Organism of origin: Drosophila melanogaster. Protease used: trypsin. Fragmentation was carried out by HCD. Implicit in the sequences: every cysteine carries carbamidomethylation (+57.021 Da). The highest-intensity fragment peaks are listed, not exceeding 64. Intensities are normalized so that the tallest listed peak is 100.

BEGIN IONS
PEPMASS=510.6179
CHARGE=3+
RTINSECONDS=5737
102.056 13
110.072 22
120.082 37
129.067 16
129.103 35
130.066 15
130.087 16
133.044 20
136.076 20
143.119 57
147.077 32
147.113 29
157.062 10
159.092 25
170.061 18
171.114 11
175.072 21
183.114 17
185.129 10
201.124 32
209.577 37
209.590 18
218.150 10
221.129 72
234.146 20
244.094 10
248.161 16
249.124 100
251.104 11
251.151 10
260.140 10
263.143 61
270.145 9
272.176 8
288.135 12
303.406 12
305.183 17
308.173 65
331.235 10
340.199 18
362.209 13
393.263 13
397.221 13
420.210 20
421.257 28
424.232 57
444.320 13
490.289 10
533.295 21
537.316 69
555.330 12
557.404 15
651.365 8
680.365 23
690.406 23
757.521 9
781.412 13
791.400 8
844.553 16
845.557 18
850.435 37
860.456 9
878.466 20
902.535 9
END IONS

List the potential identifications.
EVGRLPPTFLDASK
Confidence: very high, 99%

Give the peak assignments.
a1 102.06, immonium F 120.08, y1-18 129.10, y1-17 130.09, y1 147.11, a2 201.12, y2 234.15, y3 305.18, int TFL 362.21, y4 420.21, b4-18 424.23, y5 533.30, b5-18 537.32, b5 555.33, y12^2 651.37, y6 680.37, y7 781.41, y8-18 860.46, y8 878.47

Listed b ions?
b5.